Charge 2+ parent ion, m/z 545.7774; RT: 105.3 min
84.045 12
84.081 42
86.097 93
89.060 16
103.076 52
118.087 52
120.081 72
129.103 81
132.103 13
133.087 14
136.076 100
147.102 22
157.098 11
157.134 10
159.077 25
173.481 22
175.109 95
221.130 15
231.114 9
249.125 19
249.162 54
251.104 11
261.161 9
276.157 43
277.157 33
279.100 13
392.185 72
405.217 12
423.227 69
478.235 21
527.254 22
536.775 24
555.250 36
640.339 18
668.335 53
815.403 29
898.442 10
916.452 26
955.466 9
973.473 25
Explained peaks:
118.087 → y1 +V
175.109 → y2 +G
276.157 → y3 +T
423.227 → y4 +F
277.157 → b2 +YL
392.185 → b3 +D
555.250 → b4 +Y
668.335 → b5 +I
815.403 → b6 +F
916.452 → b7 +T
973.473 → b8 +G
157.098 → y2-18
405.217 → y4-18
898.442 → b7-18
955.466 → b8-18
249.162 → a2
527.254 → a4
640.339 → a5
536.775 → precursor-18(2+)
159.077 → int TG
221.130 → int FT-28
231.114 → int FT-18
249.125 → int FT
251.104 → int DY-28
261.161 → int IF
279.100 → int DY
86.097 → imm L/I
120.081 → imm F
136.076 → imm Y
Sequences that fit:
1. YLDYIFTGV (99%)
Monoisotopic mass: 1089.5383 Da; Mass error: +1.8 ppm; Cleavages seen: 7 of 8; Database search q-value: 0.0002; Measured neutral mass: 1089.540 Da

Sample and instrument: Sample organism: Homo sapiens. Conditions of this sample: run type: fraction series; strain: SK-N-MC expressing HLA-A*02:01; material: cells; health: Ewing sarcoma; treatment: interferon gamma; dose: 100 IU/mL; time: 24 h; extract: HLA class I peptides (bb7.2 immunoprecipitation); fraction: 4. The peptides went into the measurement without being digested by a protease. Mass spectrometer Orbitrap Fusion, fragmentation HCD.